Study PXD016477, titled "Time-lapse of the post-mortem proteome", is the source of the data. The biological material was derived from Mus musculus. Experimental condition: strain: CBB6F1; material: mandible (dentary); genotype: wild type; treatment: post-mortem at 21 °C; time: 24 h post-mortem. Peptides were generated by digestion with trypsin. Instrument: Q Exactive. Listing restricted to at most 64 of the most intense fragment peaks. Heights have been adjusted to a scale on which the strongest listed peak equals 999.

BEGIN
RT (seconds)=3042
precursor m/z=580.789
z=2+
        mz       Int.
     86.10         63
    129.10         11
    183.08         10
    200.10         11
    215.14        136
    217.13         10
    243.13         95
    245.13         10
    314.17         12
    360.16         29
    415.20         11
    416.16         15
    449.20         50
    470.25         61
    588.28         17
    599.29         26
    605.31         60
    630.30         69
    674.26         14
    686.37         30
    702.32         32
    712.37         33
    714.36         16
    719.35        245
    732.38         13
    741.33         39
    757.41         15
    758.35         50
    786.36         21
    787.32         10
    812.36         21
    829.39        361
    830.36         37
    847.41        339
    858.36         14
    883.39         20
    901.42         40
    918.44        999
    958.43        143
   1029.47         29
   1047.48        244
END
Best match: IEAQNRPFDA
Posterior probability: 99%
Next best: none
Calculated mass: 1159.5622 Da; Bonds covered: 6 of 9; From protein: Myosin-2 (Myh2, G3UW82); Protein positions: 25-34; Species: Mus musculus; Precursor neutral mass: 1159.563 Da; Specificity: one end was not made by the enzyme
Peak annotations: 449.20 = y4, 605.31 = y5, 719.35 = y6, 847.41 = y7, 918.44 = y8, 1047.48 = y9, 243.13 = b2, 314.17 = b3, 712.37 = b6, 588.28 = y5-NH3, 702.32 = y6-NH3, 829.39 = y7-H2O, 415.20 = y7-H2O++, 901.42 = y8-NH3, 1029.47 = y9-H2O, 215.14 = a2, 200.10 = internal-AQ, 217.13 = internal-PF-CO, 245.13 = internal-PF, 360.16 = internal-PFD, 470.25 = internal-AQNR, 86.10 = immonium L/I